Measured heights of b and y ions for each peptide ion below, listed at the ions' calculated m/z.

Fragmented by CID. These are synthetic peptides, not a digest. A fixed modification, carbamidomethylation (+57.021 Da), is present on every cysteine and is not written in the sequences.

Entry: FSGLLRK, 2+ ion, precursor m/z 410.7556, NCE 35
147.113 : 7 (y1); 235.108 : 31 (b2); 265.195 : 2 (y4++); 292.129 : 6 (b3)
293.705 : 35 (y5++); 303.214 : 9 (y2); 337.703 : 60 (b6++); 405.213 : 7 (b4)
416.298 : 22 (y3); 518.297 : 2 (b5); 529.382 : 32 (y4); 586.404 : 100 (y5)
673.436 : 31 (y6); 674.398 : 25 (b6)

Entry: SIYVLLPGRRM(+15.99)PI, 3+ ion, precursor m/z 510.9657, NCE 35
201.123 : 4 (b2); 364.187 : 2 (b3); 421.737 : 2 (y7++); 463.255 : 1 (b4)
478.279 : 4 (y8++); 534.821 : 6 (y9++); 584.355 : 5 (y10++); 665.887 : 100 (y11++)

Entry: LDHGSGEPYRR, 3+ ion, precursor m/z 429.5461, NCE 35
175.119 : 7 (y1); 183.592 : 7 (b3++); 229.118 : 7 (b2); 296.172 : 100 (y4++)
348.651 : 15 (b7++); 366.177 : 15 (b3); 389.204 : 4 (y6++); 397.177 : 4 (b8++)
423.199 : 4 (b4); 461.230 : 96 (y8++); 529.760 : 93 (y9++); 556.760 : 7 (b10++)
587.273 : 30 (y10++); 696.295 : 19 (b7)

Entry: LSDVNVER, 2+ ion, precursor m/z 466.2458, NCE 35
175.119 : 5 (y1); 201.123 : 25 (b2); 304.162 : 21 (y2); 316.150 : 15 (b3)
366.188 : 2 (y6++); 403.230 : 12 (y3); 409.704 : 3 (y7++); 415.219 : 18 (b4)
517.273 : 58 (y4); 529.262 : 5 (b5); 616.341 : 24 (y5); 628.330 : 6 (b6)
731.368 : 100 (y6); 757.373 : 4 (b7); 818.400 : 33 (y7)

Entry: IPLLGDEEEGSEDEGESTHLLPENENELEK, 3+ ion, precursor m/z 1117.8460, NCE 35
324.228 : 2 (b3); 381.187 : 1 (y6++); 389.239 : 1 (y3); 437.312 : 3 (b4)
494.334 : 1 (b5); 607.799 : 1 (y10++); 609.361 : 8 (b6); 632.325 : 4 (y5)
732.870 : 4 (y12++); 738.403 : 6 (b7); 761.368 : 2 (y6); 783.394 : 1 (y13++)
826.910 : 4 (y14++); 867.446 : 8 (b8); 875.411 : 8 (y7); 891.431 : 1 (y15++)
919.942 : 11 (y16++); 984.463 : 20 (y17++); 996.488 : 10 (b9); 1004.453 : 16 (y8)
1012.932 : 31 (b19++); 1041.977 : 12 (y18++); 1053.510 : 3 (b10); 1069.474 : 52 (b20++)
1101.506 : 100 (y9); 1106.498 : 3 (y19++); 1126.016 : 6 (b21++); 1140.542 : 2 (b11)
1150.014 : 5 (y20++); 1174.542 : 2 (b22++); 1178.525 : 29 (y21++); 1214.590 : 39 (y10)
1239.064 : 4 (b23++); 1243.046 : 16 (y22++); 1269.584 : 2 (b12); 1296.085 : 1 (b24++)
1307.567 : 14 (y23++); 1327.674 : 16 (y11); 1360.606 : 4 (b25++); 1372.089 : 20 (y24++)
1384.611 : 13 (b13); 1417.628 : 1 (b26++); 1429.602 : 16 (y25++); 1458.113 : 85 (y26++)
1464.733 : 4 (y12); 1482.149 : 6 (b27++); 1513.654 : 6 (b14); 1514.655 : 41 (y27++)
1538.691 : 3 (b28++); 1565.781 : 2 (y13); 1571.197 : 26 (y28++); 1619.723 : 5 (y29++)
1652.813 : 2 (y14); 1699.718 : 3 (b16); 1786.750 : 1 (b17); 1838.877 : 2 (y16)
1887.798 : 2 (b18); 1967.919 : 2 (y17)

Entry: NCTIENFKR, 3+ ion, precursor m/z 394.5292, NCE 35
175.119 : 1 (y1); 275.081 : 23 (b2); 282.666 : 6 (y4++); 303.214 : 1 (y2)
347.188 : 22 (y5++); 376.129 : 4 (b3); 403.730 : 29 (y6++); 454.253 : 100 (y7++)
489.213 : 6 (b4); 534.269 : 21 (y8++); 564.325 : 2 (y4); 693.368 : 3 (y5)

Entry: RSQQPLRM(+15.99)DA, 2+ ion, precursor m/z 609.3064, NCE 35
433.751 : 13 (b7++); 500.258 : 13 (b4); 508.218 : 13 (y4); 564.783 : 100 (b9++)

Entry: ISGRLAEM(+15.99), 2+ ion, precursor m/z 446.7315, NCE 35
166.053 : 27 (y1); 201.123 : 23 (b2); 258.145 : 1 (b3); 295.096 : 16 (y2)
299.687 : 5 (b6++); 318.163 : 1 (y5++); 346.673 : 2 (y6++); 364.208 : 6 (b7++)
366.133 : 12 (y3); 390.189 : 21 (y7++); 414.246 : 82 (b4); 479.217 : 8 (y4)
527.330 : 19 (b5); 598.367 : 55 (b6); 635.318 : 4 (y5); 692.340 : 100 (y6)
727.410 : 70 (b7); 779.372 : 98 (y7)

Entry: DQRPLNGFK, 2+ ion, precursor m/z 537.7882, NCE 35
400.194 : 2 (b3); 480.275 : 100 (y8++); 675.382 : 4 (y6); 724.374 : 1 (b6)
781.395 : 2 (b7); 928.464 : 4 (b8)

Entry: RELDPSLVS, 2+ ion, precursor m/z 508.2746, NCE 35
205.118 : 3 (y2); 406.219 : 8 (b7++); 455.753 : 100 (b8++); 811.431 : 19 (b7)

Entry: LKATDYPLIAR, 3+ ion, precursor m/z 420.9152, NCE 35
180.124 : 1 (y3++); 242.186 : 1 (b2); 246.156 : 10 (y2); 285.192 : 100 (y5++)
346.684 : 21 (b6++); 359.240 : 39 (y3); 366.724 : 6 (y6++); 395.211 : 31 (b7++)
414.271 : 2 (b4); 451.753 : 14 (b8++); 472.324 : 25 (y4); 508.295 : 8 (b9++)
510.280 : 3 (y9++); 529.298 : 5 (b5); 569.377 : 28 (y5); 574.327 : 3 (y10++)
692.361 : 36 (b6); 902.498 : 2 (b8)

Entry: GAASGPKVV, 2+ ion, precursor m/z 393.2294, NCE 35
118.086 : 13 (y1); 129.066 : 7 (b2); 200.103 : 11 (b3); 217.155 : 11 (y2)
287.135 : 16 (b4); 329.200 : 22 (y7++); 334.690 : 21 (b8++); 344.156 : 14 (b5)
345.250 : 2 (y3); 364.719 : 1 (y8++); 441.209 : 1 (b6); 442.302 : 25 (y4)
499.324 : 31 (y5); 569.304 : 20 (b7); 586.356 : 35 (y6); 657.393 : 20 (y7)
668.373 : 100 (b8)

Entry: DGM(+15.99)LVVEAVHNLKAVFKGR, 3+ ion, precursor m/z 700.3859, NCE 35
320.091 : 10 (b3); 339.208 : 1 (y6++); 360.235 : 2 (y3); 403.256 : 1 (y7++)
433.175 : 5 (b4); 459.798 : 2 (y8++); 507.304 : 3 (y4); 516.819 : 5 (y9++)
532.244 : 6 (b5); 585.349 : 11 (y10++); 591.285 : 4 (b11++); 606.372 : 4 (y5)
631.312 : 5 (b6); 634.883 : 10 (y11++); 647.827 : 3 (b12++); 670.401 : 18 (y12++)
677.409 : 8 (y6); 734.923 : 15 (y13++); 747.393 : 3 (b14++); 760.355 : 3 (b7)
784.457 : 100 (y14++); 796.927 : 3 (b15++); 805.504 : 4 (y7); 831.392 : 2 (b8)
833.991 : 58 (y15++); 870.461 : 2 (b16++); 890.533 : 33 (y16++); 918.588 : 2 (y8)
930.460 : 2 (b9); 934.509 : 2 (b17++); 963.019 : 2 (b18++); 964.051 : 2 (y17++)
1032.631 : 1 (y9); 1067.519 : 1 (b10); 1169.690 : 1 (y10)

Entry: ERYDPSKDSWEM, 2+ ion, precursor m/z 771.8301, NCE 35
279.101 : 2 (y2); 286.151 : 3 (b2); 441.687 : 2 (y7++); 449.214 : 8 (b3)
465.180 : 2 (y3); 490.213 : 2 (y8++); 496.228 : 1 (b8++); 539.744 : 1 (b9++)
552.212 : 3 (y4); 564.241 : 100 (b4); 632.783 : 4 (b10++); 661.294 : 3 (b5)
667.239 : 2 (y5); 697.305 : 20 (b11++); 707.309 : 21 (y11++); 748.326 : 8 (b6)
795.334 : 2 (y6); 876.421 : 8 (b7); 979.419 : 58 (y8); 991.448 : 13 (b8)
1078.480 : 3 (b9); 1094.446 : 1 (y9); 1264.559 : 4 (b10)